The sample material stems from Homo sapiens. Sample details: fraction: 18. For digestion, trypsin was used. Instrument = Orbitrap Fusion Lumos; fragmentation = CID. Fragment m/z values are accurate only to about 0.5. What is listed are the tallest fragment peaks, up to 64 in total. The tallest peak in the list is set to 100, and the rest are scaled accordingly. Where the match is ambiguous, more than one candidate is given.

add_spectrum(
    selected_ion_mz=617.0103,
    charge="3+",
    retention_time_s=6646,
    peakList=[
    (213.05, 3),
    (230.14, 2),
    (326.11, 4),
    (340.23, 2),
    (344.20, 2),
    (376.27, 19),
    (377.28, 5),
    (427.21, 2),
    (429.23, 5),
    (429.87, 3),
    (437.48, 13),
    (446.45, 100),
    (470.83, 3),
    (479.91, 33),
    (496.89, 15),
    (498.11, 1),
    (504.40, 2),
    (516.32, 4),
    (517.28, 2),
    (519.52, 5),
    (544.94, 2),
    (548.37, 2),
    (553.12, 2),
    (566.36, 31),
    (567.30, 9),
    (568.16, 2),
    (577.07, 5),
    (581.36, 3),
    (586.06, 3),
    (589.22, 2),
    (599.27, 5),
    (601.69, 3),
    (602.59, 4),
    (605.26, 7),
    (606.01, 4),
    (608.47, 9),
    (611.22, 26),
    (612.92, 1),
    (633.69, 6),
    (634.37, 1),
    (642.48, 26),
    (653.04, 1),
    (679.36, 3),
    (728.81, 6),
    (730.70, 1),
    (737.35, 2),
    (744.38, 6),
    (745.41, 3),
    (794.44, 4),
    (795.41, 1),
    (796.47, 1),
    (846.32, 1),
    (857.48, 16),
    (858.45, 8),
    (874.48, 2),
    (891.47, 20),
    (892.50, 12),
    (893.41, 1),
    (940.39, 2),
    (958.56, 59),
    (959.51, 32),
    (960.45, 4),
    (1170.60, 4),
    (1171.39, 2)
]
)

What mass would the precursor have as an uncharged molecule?
Evaluating 3 × (m/z − 1.00728) gives 1848.009 Da.

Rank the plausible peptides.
{"(+229.16)-TYSYLTPDLW(+3.99)K(+229.16)": "fairly confident"}

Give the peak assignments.
- 376.27: y1 +K(+229.16)
- 566.36: y2 +W(+3.99)
- 679.36: y3 +L
- 340.23: y3^2
- 794.44: y4 +D
- 891.47: y5 +P
- 446.45: y5^2
- 496.89: y6^2 +T
- 581.36: b3 +(+229.16)-TYS
- 744.38: b4 +Y
- 857.48: b5 +L
- 429.23: b5^2
- 958.56: b6 +T
- 479.91: b6^2
- 1170.60: b8 +PD
- 586.06: b8^2
- 642.48: b9^2 +L
- 437.48: y5-H2O^2
- 470.83: b6-H2O^2
- 611.22: parent-H2O^3
- 377.28: y1 isotope
- 567.30: y2 isotope
- 745.41: b4 isotope
- 795.41: y4 isotope
- 858.45: b5 isotope
- 892.50: y5 isotope
- 959.51: b6 isotope

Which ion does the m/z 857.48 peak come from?
Peak at m/z 857.48, assigned b5: the first 5 residues (TYSYL), charge 1+.

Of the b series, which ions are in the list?
b3, b4, b5, b6, b8 and b9.

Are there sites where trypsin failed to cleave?
Missed cleavages: none.

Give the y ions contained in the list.
y1, y2, y3, y4, y5 and y6.